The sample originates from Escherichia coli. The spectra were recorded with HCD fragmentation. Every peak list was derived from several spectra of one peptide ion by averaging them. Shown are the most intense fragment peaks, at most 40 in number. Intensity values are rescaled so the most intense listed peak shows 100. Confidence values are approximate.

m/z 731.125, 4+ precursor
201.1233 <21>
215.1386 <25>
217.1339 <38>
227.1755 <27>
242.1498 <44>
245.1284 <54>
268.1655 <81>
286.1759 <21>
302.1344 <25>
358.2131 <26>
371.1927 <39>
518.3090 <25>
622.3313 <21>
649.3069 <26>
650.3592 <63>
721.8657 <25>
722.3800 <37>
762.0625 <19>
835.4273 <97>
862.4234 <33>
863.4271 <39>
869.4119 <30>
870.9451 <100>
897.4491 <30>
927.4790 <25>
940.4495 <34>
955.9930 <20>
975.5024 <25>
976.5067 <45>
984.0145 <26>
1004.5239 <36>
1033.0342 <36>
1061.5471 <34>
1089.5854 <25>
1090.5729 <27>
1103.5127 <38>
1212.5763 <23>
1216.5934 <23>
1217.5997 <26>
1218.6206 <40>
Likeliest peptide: ATLIVEDDGPGIAPENREHIFEPFVR 0.90
Molecular formula: C131H201N35O41; Theoretical neutral mass: 2920.4719 Da; Bond coverage: 10 of 25; Protein: Sensor protein RstB (rstB, P18392); Protein's organism: Escherichia coli; Order not fixed by the main ion series: A1-L3, I4-V5, E6-D8, P14-E15, N16-E22, P23-R26
Fragment assignments: 518.3090 -> y4+; 722.3800 -> y11++; 835.4273 -> y13++; 870.9451 -> y14++; 927.4790 -> y15++; 955.9930 -> y16++; 1004.5239 -> y17++; 1033.0342 -> y18++; 1212.5763 -> y21++; 286.1759 -> b3+; 862.4234 -> y14-NH3++; 268.1655 -> b3-H2O+; 242.1498 -> int. GIA